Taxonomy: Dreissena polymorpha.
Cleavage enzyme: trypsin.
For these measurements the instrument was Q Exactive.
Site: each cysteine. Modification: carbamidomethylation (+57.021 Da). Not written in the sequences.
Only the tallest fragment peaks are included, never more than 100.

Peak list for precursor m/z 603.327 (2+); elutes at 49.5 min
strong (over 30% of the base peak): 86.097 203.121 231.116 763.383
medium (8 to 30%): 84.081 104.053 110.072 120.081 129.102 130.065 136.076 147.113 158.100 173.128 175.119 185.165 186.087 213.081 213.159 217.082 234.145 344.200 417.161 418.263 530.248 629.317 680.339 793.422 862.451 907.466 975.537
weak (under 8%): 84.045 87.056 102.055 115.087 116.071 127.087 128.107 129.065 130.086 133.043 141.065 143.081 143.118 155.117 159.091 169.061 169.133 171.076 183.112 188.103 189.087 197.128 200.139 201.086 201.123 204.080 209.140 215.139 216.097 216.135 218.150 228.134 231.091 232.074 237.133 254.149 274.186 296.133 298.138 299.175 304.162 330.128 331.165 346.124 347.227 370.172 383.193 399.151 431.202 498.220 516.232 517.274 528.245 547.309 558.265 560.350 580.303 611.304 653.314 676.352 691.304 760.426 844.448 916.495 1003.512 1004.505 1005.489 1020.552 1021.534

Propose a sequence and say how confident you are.
MVIVSEEAISK (prob. 99%)

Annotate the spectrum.
147.113: y1+
234.145: y2+
347.227: y3+
418.263: y4+
547.309: y5+
676.352: y6+
763.383: y7+
862.451: y8+
975.537: y9+
231.116: b2+
344.200: b3+
129.102: y1-H2O+
130.086: y1-NH3+
216.135: y2-H2O+
844.448: y8-H2O+
203.121: a2+
173.128: IS-CO internal
183.112: IS-H2O internal
185.165: VI-CO internal
189.087: SE-CO internal
201.086: EA internal
201.123: IS internal
213.159: VI internal
217.082: SE internal
330.128: EEA internal
346.124: SEE internal
417.161: SEEA internal
84.045: Imm-E-H2O
84.081: Imm-K-NH3
86.097: Imm-L/I
102.055: Imm-E
104.053: Imm-M

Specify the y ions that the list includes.
y1, y2, y3, y4, y5, y6, y7, y8 and y9.

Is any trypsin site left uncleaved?
No missed cleavages.

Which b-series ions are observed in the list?
b2 and b3.

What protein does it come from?
Alanine--tRNA ligase (DPMN_169393, A0A9D4DV47), residues 574 to 584.